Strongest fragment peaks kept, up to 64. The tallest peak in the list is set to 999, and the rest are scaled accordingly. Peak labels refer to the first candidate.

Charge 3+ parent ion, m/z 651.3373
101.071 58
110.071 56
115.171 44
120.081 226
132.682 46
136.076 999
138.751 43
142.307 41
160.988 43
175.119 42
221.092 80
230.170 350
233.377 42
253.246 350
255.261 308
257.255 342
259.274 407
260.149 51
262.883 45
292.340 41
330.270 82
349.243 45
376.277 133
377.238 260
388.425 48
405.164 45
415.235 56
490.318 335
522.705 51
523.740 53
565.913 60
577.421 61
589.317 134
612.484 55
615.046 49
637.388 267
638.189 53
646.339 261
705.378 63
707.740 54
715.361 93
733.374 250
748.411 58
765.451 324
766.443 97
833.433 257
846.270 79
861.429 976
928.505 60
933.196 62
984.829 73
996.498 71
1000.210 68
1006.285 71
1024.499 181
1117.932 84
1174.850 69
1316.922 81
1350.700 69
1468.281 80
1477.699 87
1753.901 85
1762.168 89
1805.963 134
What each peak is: Imm-Y (136.076) | b6 (861.429) | tag ion (230.170) | y2 (490.318) | y5 (765.451) | y3 (637.388) | b4 (646.339) | b1 (377.238) | a6 (833.433) | b5 (733.374) | Imm-F (120.081) | b7 (1024.499) | b3 (589.317) | y1 (376.277) | b5-H2O (715.361) | int. YG (221.092) | a7 (996.498) | a5 (705.378) | y6 (928.505) | Imm-Q (101.071) | y5-NH3 (748.411) | a1 (349.243)
Candidates, best first: {"(+229.16)-FPDGSQYYGAFNK(+229.16)": "99%"}
Elemental formula: C86[13C]8H132N18[15N]2O25
Calculated mass: 1950.9882 Da
Error: +1.0 ppm
Matched intensity: 59%
Bond coverage: 10 of 12

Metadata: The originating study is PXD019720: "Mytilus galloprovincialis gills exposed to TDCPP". Origin (species): Mytilus galloprovincialis. Experimental condition: run type: fraction series; material: gills; mixed conditions: control, solvent control (acetone) and TDCPP 10 µg/L at 7 and 28 days; extract: high pH reversed-phase peptide fraction; fraction: fraction 6. Digestion protease: trypsin. For these measurements the instrument was LTQ Orbitrap Elite.